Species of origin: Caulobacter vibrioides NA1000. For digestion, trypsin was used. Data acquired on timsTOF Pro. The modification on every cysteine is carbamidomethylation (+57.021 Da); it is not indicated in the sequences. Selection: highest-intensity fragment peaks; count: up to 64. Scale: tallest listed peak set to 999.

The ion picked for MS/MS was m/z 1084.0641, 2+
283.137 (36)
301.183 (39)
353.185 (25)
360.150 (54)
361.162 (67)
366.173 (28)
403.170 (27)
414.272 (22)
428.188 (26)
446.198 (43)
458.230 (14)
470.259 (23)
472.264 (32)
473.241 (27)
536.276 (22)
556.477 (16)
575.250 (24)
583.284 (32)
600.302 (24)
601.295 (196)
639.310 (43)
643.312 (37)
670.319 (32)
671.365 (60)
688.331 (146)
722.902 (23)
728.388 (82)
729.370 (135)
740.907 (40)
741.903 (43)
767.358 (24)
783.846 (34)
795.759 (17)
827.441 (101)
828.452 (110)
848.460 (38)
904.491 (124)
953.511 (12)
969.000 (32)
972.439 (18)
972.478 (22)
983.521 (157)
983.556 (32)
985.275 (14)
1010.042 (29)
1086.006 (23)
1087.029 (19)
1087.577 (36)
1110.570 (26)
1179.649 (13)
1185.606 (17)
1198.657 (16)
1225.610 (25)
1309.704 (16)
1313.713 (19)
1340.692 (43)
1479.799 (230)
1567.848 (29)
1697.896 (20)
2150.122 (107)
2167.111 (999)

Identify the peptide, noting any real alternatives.
  MVELGASPANITGVVGPCIGPK (high, 99%)

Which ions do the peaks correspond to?
301.183 y3 | 414.272 y4 | 671.365 y6 | 728.388 y7 | 827.441 y8 | 983.521 y10 | 1479.799 y15 | 904.491 y19++ | 969.000 y20++ | 473.241 b4 | 601.295 b6 | 688.331 b7 | 1340.692 b14 | 1179.649 y12-H2O | 1010.042 y21-NH3++ | 583.284 b6-H2O | 670.319 b7-H2O | 2167.111 prec | 283.137 internal PAN

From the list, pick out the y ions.
y3, y4, y6, y7, y8, y10, y15, y19 and y20.

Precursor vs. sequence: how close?
Theory gives m/z 1084.0661; the error is then -1.9 ppm.